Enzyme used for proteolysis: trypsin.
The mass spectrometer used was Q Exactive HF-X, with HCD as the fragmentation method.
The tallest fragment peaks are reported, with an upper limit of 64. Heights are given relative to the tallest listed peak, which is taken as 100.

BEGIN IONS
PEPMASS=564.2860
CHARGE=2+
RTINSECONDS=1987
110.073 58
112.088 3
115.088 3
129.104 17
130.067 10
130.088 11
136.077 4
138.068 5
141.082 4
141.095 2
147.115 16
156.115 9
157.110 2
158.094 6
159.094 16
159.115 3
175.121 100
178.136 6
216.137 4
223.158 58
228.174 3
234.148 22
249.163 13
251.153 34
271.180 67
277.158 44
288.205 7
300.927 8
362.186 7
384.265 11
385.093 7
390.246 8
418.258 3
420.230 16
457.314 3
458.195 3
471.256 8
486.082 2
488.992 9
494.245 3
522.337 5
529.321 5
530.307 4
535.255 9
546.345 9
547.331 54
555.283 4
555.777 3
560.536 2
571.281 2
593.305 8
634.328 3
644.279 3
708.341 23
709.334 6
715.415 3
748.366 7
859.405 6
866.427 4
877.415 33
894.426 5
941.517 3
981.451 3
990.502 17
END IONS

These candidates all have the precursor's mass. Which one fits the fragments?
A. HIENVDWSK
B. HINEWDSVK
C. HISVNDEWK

Option A: HIENVDWSK. Matched b and y ions per candidate: 14 for A, 7 for B and 5 for C.

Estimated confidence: 99%
Assignments: 147.12 is y1, 234.15 is y2, 420.23 is y3, 535.26 is y4, 634.33 is y5, 748.37 is y6, 877.42 is y7, 990.50 is y8, 251.15 is b2, 494.25 is b4, 593.31 is b5, 708.34 is b6, 894.43 is b7, 981.45 is b8, 129.10 is y1-H2O, 130.09 is y1-NH3, 216.14 is y2-H2O, 859.41 is y7-H2O, 362.19 is b3-H2O, 223.16 is a2, 866.43 is a7, 555.28 is parent-H2O++, 555.78 is parent-NH3++, 458.20 is internal-ENVD, 110.07 is immonium H, 159.09 is immonium W